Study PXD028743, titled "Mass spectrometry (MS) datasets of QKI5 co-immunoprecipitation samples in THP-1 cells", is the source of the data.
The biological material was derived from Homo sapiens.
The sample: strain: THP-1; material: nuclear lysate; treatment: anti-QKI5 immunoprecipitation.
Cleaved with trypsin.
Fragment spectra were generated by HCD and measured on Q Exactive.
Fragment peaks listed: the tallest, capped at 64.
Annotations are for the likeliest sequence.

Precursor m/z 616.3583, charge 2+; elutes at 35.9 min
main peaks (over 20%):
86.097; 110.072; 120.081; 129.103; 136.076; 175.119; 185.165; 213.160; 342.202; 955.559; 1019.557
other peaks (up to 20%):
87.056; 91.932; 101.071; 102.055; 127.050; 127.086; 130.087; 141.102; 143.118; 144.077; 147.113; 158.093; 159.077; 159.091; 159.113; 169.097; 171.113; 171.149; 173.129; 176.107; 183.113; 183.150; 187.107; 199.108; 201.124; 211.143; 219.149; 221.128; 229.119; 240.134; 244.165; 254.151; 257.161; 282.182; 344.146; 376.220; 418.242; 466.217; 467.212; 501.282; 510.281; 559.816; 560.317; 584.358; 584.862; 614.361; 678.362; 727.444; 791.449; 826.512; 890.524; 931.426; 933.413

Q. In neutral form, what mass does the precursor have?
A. 1230.702 Da; that is (m/z − 1.00728) times 2.

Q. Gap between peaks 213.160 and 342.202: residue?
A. Spacing 129.042 -> glutamate (E), residue mass 129.043.

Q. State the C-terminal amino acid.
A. Arginine (R)

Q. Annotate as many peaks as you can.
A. y1 +R at 175.119, y3 +KD at 418.242, y5 +LM[Oxidation] at 678.362, y6 +L at 791.449, y8 +EV at 1019.557, y8^2 at 510.281, y9^2 +V at 559.816, b2 +IV at 213.160, b3 +E at 342.202, y1-17 at 158.093, y5-64 at 614.361, y6-64 at 727.444, y7-64 at 826.512, y8-64 at 955.559, y8-18^2 at 501.282, a2 at 185.165, parent-64^2 at 584.358, int VE-28 at 201.124, int VE at 229.119, imm L/I at 86.097, imm E at 102.055

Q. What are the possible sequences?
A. {"IVEVLLM[Oxidation]KDR": "99%"}

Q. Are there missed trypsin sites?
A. 1 altogether: after K8.

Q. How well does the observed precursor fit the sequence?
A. The mass error is +1.2 ppm, as the calculated m/z is 616.3576.

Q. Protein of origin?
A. RNA-binding motif protein, X chromosome (RBMX, P38159), residues 34 to 43; the same sequence is also encoded elsewhere (other genes: 1).

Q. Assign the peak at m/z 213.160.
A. m/z 213.160, ion b2, the first 2 residues (IV), charge 1+.